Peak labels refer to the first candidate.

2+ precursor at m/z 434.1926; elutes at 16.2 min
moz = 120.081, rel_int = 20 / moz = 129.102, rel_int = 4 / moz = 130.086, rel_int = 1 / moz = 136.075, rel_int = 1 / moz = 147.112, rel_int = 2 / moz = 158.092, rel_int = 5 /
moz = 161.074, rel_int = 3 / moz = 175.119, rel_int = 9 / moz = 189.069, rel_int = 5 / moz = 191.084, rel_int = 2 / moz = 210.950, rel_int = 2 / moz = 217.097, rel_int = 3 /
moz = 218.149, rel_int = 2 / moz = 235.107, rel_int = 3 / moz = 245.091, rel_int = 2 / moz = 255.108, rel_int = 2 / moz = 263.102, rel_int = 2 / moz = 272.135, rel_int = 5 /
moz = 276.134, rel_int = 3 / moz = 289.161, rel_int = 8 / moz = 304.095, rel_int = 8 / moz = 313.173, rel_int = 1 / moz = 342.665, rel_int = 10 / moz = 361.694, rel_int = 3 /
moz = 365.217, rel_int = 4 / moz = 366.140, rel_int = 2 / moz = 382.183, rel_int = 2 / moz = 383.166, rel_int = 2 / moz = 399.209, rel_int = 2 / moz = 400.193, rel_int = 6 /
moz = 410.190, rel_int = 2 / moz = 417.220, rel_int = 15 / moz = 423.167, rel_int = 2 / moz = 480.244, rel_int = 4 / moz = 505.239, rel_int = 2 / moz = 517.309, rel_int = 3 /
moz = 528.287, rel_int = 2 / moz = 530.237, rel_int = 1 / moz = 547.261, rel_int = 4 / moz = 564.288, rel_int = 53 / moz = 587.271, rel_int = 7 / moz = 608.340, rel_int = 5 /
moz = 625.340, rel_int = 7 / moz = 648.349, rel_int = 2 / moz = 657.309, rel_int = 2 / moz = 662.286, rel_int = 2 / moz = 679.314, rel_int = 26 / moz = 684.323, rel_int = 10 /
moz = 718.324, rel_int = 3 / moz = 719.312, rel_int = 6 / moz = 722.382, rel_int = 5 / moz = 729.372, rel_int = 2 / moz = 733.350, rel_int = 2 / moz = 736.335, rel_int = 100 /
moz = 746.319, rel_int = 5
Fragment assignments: 120.081 [Imm-F], 158.092 [y1-NH3+], 161.074 [a2+], 175.119 [y1+], 189.069 [b2+], 235.107 [internal-DF-CO], 263.102 [internal-DF], 272.135 [y2-NH3+], 276.134 [internal-FQ], 289.161 [y2+], 304.095 [b3+], 399.209 [y3-H2O+], 400.193 [y3-NH3+], 417.220 [y3+], 547.261 [y4-NH3+], 564.288 [y4+], 662.286 [y5-NH3+], 679.314 [y5+], 718.324 [y6-H2O+], 719.312 [y6-NH3+], 736.335 [y6+]
Putative peptide: MGDFQNR
Confidence in the match: very high
Also possible: none found
Modified residues: none
Elemental formula: C35H54N12O12S
Error: +0.2 ppm
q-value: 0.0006
Order not shown by the fragments: none

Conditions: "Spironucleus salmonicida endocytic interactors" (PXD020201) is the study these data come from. Species sampled: Spironucleus salmonicida. Native anti-HA co-immunoprecipitation from wild-type and HA-CHC transgenic S. salmonicida trophozoites without cross-linking; SDS-PAGE, Instant blue staining, in-gel trypsin digestion; label-free LC-MS/MS on Orbitrap Fusion Lumos; Scaffold spectral-count filtering. Conditions of this sample: extract: native anti-HA co-immunoprecipitation eluate. The proteins had been digested by trypsin. Measurements were performed with Orbitrap Fusion Lumos as the instrument.